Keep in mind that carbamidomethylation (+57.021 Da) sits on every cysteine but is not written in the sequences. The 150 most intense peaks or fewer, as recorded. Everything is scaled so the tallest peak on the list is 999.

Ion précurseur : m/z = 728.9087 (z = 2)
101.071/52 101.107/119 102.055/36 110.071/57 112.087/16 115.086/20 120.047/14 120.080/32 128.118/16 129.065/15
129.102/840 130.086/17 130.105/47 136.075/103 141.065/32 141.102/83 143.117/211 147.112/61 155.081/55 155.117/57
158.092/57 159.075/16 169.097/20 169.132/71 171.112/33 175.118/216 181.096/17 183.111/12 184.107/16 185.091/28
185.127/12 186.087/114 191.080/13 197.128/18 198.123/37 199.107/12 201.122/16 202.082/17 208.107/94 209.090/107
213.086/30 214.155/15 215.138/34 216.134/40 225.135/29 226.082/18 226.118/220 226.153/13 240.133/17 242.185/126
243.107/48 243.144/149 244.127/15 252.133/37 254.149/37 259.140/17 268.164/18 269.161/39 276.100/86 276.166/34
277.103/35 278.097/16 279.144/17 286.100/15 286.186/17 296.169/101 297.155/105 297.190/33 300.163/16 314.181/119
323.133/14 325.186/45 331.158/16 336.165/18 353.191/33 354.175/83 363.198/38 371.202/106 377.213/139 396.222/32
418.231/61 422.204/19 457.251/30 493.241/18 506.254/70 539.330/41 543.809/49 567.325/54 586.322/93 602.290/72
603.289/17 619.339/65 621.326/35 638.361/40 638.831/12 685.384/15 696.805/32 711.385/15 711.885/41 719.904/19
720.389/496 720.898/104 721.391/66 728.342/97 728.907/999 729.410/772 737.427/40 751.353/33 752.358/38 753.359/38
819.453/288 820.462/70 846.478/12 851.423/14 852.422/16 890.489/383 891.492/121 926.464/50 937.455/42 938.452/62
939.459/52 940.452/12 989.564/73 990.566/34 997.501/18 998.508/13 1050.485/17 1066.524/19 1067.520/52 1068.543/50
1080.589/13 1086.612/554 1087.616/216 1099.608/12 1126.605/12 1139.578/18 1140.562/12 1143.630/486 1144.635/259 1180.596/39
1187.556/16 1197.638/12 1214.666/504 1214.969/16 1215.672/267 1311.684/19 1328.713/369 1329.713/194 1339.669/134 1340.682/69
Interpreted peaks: y1 at 175.118, y2 at 276.166, y3 at 377.213, y4 at 506.254, y5 at 619.339, y6 at 720.389, y7 at 819.453, y8 at 890.489, y9 at 989.564, y10 at 1086.612, y10(2+) at 543.809, y11 at 1143.630, y12 at 1214.666, y13 at 1328.713, b2 at 243.144, b3 at 314.181, b4 at 371.202, b6 at 567.325, b7 at 638.361, b8 at 737.427, y1-NH3 at 158.092, y2-NH3 at 259.140, y11-NH3 at 1126.605, y12-NH3 at 1197.638, y13-NH3 at 1311.684, b2-H2O at 225.135, b2-NH3 at 226.118, b3-H2O at 296.169, b3-NH3 at 297.155, b4-H2O at 353.191, b4-NH3 at 354.175, a1 at 101.107, a3 at 286.186, a6 at 539.330, prec-H2O(2+) at 719.904, prec(2+) at 728.907, AG-CO internal at 101.071, AG internal at 129.065, VA-CO internal at 143.117, GP internal at 155.081, PV-CO internal at 169.132, VA internal at 171.112, VT-H2O internal at 183.111, NA internal at 186.087, PV internal at 197.128, VT internal at 201.122, TI internal at 215.138, NAG internal at 243.107, GPV internal at 254.149, PVA internal at 268.164, AGPV internal at 325.186, immonium E at 102.055, immonium R-NH3 at 112.087, y6+i at 721.391, prec(2+)+i at 729.410, y7+i at 820.462, y8+i at 891.492, y9+i at 990.566, y10+i at 1087.616, y11+i at 1144.635, y12+i at 1215.672, y13+i at 1329.713
Suggested sequence: KNAGPVAVTIETTR
Estimated probability: 0.99
Alternatives: nothing close
Formula: C62H109N19O21
Monoisotopic mass: 1455.8045 Da
Share of listed intensity explained: 69%

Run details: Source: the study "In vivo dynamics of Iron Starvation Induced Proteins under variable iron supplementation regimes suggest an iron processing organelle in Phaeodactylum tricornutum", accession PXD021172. Origin (species): Phaeodactylum tricornutum. Experimental condition: material: cells. Digestion: trypsin. Analysis was carried out on Q Exactive Plus.